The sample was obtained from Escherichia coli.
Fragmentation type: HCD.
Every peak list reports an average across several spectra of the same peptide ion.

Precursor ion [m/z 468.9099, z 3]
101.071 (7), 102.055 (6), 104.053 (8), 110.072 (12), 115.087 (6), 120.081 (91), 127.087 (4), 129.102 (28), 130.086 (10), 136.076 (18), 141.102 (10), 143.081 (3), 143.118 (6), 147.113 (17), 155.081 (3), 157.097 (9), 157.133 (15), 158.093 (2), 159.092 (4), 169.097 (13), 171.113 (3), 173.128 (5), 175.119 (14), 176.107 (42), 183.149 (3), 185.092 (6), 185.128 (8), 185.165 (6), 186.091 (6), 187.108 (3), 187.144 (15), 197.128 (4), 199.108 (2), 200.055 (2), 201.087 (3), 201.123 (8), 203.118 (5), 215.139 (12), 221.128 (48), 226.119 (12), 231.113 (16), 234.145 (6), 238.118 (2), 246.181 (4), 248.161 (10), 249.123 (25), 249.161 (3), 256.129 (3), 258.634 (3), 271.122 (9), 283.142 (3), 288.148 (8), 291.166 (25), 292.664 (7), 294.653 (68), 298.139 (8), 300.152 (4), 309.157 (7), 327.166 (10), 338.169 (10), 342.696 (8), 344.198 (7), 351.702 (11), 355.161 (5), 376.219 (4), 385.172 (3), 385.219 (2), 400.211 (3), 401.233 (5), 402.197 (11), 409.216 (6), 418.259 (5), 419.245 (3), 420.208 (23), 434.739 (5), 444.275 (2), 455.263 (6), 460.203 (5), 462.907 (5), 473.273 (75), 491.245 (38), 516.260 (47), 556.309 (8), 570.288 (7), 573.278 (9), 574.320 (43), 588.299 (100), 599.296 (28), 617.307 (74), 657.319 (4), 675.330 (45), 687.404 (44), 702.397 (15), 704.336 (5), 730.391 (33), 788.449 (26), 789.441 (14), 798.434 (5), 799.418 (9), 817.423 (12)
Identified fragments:
m/z 147.113: y1
m/z 234.145: y2
m/z 291.166: y3
m/z 420.208: y4
m/z 491.245: y5
m/z 588.299: y6
m/z 294.653: y6++
m/z 675.330: y7
m/z 338.169: y7++
m/z 288.148: b2
m/z 401.233: b3
m/z 516.260: b4
m/z 258.634: b4++
m/z 617.307: b5
m/z 309.157: b5++
m/z 730.391: b6
m/z 817.423: b7
m/z 409.216: b7++
m/z 129.102: y1-H2O
m/z 130.086: y1-NH3
m/z 402.197: y4-H2O
m/z 570.288: y6-H2O
m/z 657.319: y7-H2O
m/z 271.122: b2-NH3
m/z 599.296: b5-H2O
m/z 300.152: b5-H2O++
m/z 799.418: b7-H2O
m/z 400.211: b7-H2O++
m/z 702.397: a6
m/z 462.907: precursor-H2O+++
m/z 141.102: int PA-CO
m/z 157.097: int SP-CO
m/z 169.097: int PA
m/z 173.128: int LS-CO
m/z 185.092: int SP
m/z 187.144: int TL-CO
m/z 197.128: int TL-H2O
m/z 201.087: int AE
m/z 201.123: int LS
m/z 215.139: int TL
m/z 238.118: int SPA-H2O
m/z 256.129: int SPA
m/z 298.139: int PAE
m/z 355.161: int PAEG
m/z 385.172: int SPAE
m/z 385.219: int RLN[Deamidated]
m/z 102.055: imm. E
m/z 104.053: imm. M
Suggested sequence: MRLN[Deamidated]TLSPAEGSK - 0.99
Modifications: deamidation on N4
Calculated monoisotopic mass: 1403.7079 Da
Intensity explained: 53%
Cleavages seen: 11 of 12
Protein match: Large ribosomal subunit protein uL15 (rplO, P02413)
Residues: 1-13
Species: Escherichia coli